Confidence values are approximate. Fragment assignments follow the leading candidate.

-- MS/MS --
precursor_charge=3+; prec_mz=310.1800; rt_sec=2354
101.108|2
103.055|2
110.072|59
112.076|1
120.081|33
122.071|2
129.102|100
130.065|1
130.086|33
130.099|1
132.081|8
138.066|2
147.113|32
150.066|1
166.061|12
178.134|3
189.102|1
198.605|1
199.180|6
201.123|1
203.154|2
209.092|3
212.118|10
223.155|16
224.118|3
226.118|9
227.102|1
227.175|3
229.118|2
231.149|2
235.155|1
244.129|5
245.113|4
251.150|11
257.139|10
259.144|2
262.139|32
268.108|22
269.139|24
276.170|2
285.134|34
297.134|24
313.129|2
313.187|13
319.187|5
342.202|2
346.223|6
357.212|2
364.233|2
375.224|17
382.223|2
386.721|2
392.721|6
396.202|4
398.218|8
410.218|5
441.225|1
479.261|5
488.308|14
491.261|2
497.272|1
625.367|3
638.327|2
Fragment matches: 147.113 y(1) | 262.139 y(2) | 375.224 y(3) | 488.308 y(4) | 625.367 y(5) | 313.187 y(5)++ | 386.721 y(6)++ | 441.225 b(3) | 130.086 y(1)-NH3 | 244.129 y(2)-H2O | 245.113 y(2)-NH3 | 357.212 y(3)-H2O | 129.102 a(1) | 276.170 a(2) | 199.180 int(IL-CO) | 201.123 int(LD-CO) | 223.155 int(HI-CO) | 227.175 int(IL) | 229.118 int(LD) | 251.150 int(HI) | 257.139 int(FH-CO) | 285.134 int(FH) | 342.202 int(ILD) | 364.233 int(HIL) | 398.218 int(FHI) | 479.261 int(HILD) | 101.108 imm(K) | 110.072 imm(H) | 120.081 imm(F)
Proposed peptide: [Carbamidomethyl]-VFHILDK (confidence 90%)
PTMs: carbamidomethylation on the N-terminus
Calculated mass: 927.5178 Da
Precursor mass error: +0.4 ppm
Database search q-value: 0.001
Protein match: Parvalbumin alpha (Pvalb, P32848)
Position in protein: 47-53
Taxon: Mus musculus
Order not fixed by the main ion series: none

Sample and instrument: The sample analysed here came from Mus musculus. The sample: strain: mdxmTR; material: skeletal muscle. Protease for the digest: trypsin. The experiment used Q Exactive as its mass spectrometer.